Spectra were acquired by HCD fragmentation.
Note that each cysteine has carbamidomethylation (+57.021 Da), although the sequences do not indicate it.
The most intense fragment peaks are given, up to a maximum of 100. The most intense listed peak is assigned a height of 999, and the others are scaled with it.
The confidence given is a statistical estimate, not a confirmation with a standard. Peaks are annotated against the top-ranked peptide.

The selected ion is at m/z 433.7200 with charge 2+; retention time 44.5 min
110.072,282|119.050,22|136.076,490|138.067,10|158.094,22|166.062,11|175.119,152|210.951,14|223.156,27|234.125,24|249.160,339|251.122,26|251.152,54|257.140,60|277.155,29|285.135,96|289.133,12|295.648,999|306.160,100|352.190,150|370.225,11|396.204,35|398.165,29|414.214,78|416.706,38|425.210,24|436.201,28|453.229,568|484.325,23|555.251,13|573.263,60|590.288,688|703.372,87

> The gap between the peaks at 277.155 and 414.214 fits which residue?
Gap: 137.059 | Match: histidine (H) | Residue mass: 137.059

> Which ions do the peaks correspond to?
175.12 (y(1) +R), 306.16 (y(2) +M), 453.23 (y(3) +F), 590.29 (y(4) +H), 295.65 (y(4)^2), 703.37 (y(5) +L), 352.19 (y(5)^2), 277.16 (b(2) +YL), 414.21 (b(3) +H), 158.09 (y(1)-NH3), 289.13 (y(2)-NH3), 436.20 (y(3)-NH3), 573.26 (y(4)-NH3), 396.20 (b(3)-H2O), 249.16 (a(2)), 425.21 (precursor-NH3^2), 223.16 (LH-CO internal), 251.15 (LH internal), 257.14 (HF-CO internal), 285.14 (HF internal), 110.07 (immonium H), 136.08 (immonium Y)

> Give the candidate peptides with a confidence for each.
YLHFMR (90%)

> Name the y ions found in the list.
y1, y2, y3, y4 and y5.

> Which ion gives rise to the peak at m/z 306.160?
The ion y(2) gives the peak at m/z 306.160; it corresponds to the last 2 residues (MR), charge 1+.

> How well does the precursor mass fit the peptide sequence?
That is an error of -1.7 ppm, since the calculated m/z is 433.7207.